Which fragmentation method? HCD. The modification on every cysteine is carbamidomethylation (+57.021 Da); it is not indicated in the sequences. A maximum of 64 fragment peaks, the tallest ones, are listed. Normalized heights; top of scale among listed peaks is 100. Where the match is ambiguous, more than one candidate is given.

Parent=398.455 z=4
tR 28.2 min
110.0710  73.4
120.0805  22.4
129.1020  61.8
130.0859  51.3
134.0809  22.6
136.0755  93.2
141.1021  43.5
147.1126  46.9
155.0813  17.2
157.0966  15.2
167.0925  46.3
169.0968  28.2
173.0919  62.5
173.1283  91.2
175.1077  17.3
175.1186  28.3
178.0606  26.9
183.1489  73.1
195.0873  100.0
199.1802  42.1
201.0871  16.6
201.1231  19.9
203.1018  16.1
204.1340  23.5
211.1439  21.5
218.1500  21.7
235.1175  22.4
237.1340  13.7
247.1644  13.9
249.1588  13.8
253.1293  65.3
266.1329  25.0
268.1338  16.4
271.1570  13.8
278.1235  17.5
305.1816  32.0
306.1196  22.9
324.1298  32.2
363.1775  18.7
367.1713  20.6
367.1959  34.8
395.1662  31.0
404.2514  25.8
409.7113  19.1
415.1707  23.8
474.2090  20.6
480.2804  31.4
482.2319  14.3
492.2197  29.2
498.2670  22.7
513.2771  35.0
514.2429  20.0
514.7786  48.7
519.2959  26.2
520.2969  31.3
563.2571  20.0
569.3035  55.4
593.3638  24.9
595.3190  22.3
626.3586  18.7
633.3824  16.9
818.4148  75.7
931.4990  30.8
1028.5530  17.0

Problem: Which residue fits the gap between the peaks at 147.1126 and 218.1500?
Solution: The distance between the peaks is 71.0374, which fits the residue mass of alanine (A), 71.0371.

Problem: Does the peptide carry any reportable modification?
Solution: None to report.

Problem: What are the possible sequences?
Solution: AEGHPAPLGGYHVSAK
Estimated probability: 0.99

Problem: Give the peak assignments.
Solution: 110.07 immonium H; 129.10 y1-H2O; 130.09 y1-NH3; 136.08 immonium Y; 147.11 y1; 173.09 a2; 201.09 b2; 201.12 y2-NH3; 218.15 y2; 271.16 y5 2+; 305.18 y3; 306.12 internal-EGH-H2O; 324.13 internal-EGH; 363.18 internal-GHPA; 367.17 a4; 395.17 b4; 404.25 y4; 409.71 y8 2+; 415.17 internal-GGYH; 474.21 b5-H2O; 482.23 b15 3+; 492.22 b5; 514.78 y10 2+; 563.26 b6; 818.41 y8; 931.50 y9; 1028.55 y10

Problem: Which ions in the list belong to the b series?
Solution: b2, b4, b5, b6 and b15.

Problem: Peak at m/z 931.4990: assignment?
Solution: The peak at m/z 931.4990 belongs to y9, i.e. the last 9 residues (LGGYHVSAK), charge 1+.

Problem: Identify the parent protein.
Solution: Histone deacetylase 7 (HDAC7, Q8WUI4), residues 803 to 818.

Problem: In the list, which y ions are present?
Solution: y1, y2, y3, y4, y5, y8, y9 and y10.